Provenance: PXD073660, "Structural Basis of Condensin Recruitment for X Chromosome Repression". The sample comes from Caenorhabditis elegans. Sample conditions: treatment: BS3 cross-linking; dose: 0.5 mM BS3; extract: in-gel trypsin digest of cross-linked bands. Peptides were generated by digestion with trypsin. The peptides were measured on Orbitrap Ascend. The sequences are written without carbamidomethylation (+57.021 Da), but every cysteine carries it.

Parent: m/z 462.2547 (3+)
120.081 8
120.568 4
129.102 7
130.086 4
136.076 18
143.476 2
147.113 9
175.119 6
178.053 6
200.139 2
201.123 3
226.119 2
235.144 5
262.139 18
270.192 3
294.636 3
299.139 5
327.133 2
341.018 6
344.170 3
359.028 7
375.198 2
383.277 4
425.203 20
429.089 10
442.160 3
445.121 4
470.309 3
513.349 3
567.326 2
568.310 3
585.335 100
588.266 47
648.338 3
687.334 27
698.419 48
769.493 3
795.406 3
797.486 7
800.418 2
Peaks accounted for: 147.113 y1 | 262.139 y2 | 425.203 y3 | 588.266 y4 | 294.636 y4(2+) | 687.334 y5 | 344.170 y5(2+) | 800.418 y6 | 270.192 b2 | 383.277 b3 | 470.309 b4 | 585.335 b5 | 698.419 b6 | 797.486 b7 | 129.102 y1-H2O | 130.086 y1-NH3 | 567.326 b5-H2O | 568.310 b5-NH3 | 769.493 a7 | 201.123 LS internal | 299.139 YY-CO internal | 327.133 YY internal | 442.160 YYD internal | 136.076 imm. Y
Leading candidate: RLLSDIVYYDK
Est. probability: 0.99
Modifications: none | Calculated monoisotopic mass: 1383.7398 Da | Bond coverage: 9 of 10 | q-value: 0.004 | Organism: Caenorhabditis elegans | Stretches of unproven order: R1-L2